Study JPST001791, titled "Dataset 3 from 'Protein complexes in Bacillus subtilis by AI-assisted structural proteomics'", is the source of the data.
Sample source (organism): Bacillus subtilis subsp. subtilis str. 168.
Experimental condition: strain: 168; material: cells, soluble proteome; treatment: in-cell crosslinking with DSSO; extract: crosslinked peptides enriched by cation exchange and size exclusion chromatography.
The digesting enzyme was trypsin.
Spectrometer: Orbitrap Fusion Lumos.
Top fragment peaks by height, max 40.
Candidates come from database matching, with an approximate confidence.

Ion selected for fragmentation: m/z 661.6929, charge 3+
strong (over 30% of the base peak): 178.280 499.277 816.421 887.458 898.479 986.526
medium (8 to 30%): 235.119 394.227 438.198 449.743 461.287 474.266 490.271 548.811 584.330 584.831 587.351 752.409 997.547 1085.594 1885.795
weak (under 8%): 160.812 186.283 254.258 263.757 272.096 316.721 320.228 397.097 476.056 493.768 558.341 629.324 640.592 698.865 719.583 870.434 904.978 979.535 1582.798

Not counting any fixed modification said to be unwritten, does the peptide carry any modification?
No, none.

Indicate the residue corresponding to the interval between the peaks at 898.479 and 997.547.
The gap amounts to 99.068; the matching residue is valine (V) at residue mass 99.068.

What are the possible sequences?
{"HPLLPPDQVVANDIELGR": "99%"}

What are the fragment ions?
499.277,b9^2
887.458,y8
986.526,y9
898.479,b8
816.421,y7
461.287,b4
449.743,b8^2
548.811,b10^2
997.547,b9
587.351,y5
438.198,int. PPDQ
1085.594,y10
474.266,y4
235.119,b2
752.409,b7-H2O
584.831,b11^2 isotope
490.271,b9-H2O^2
584.330,b11^2
558.341,b5
698.865,b13^2
870.434,y8-NH3
904.978,b17^2
979.535,b9-H2O
493.768,y9^2

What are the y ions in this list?
y4, y5, y7, y8, y9 and y10.

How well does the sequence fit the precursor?
Using the theoretical m/z of 661.6935, one obtains an error of -0.8 ppm.